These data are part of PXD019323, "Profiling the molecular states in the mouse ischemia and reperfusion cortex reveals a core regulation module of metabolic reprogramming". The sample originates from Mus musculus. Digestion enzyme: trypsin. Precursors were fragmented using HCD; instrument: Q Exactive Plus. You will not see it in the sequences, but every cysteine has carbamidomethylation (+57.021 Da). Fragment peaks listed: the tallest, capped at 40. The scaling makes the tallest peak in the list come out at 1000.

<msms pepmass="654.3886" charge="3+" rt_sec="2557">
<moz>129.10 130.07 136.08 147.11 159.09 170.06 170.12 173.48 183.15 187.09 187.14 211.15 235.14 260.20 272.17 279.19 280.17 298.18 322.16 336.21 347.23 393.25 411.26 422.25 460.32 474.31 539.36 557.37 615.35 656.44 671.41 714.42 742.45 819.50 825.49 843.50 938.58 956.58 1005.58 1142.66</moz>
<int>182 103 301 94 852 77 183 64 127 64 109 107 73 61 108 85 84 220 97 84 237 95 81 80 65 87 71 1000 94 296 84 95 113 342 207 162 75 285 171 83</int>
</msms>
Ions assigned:
y1 +K: 147.11
y2 +L: 260.20
y3 +S: 347.23
y4 +L: 460.32
y5 +P: 557.37
y5²⁺: 279.19
y6 +V: 656.44
y7 +Y: 819.50
y8 +W: 1005.58
b5: 671.41
b5²⁺: 336.21
b6 +A: 742.45
b7 +T: 843.50
b7²⁺: 422.25
b8 +L: 956.58
b9 +W: 1142.66
y1-H2O: 129.10
y5-H2O: 539.36
b7-H2O: 825.49
b8-H2O: 938.58
int PL-CO: 183.15
int PL: 211.15
int PLS-H2O: 280.17
int PLS: 298.18
int PLSL: 411.26
imm. Y: 136.08
imm. W: 159.09
First choice: KLTNK(hib)ATLWYVPLSLK (prob. 0.65); alternatively K(hib)LTNKATLWYVPLSLK (prob. 0.20)
Source protein: Cytosolic acyl coenzyme A thioester hydrolase (Acot7, Q91V12)
Measured neutral mass: 1960.144 Da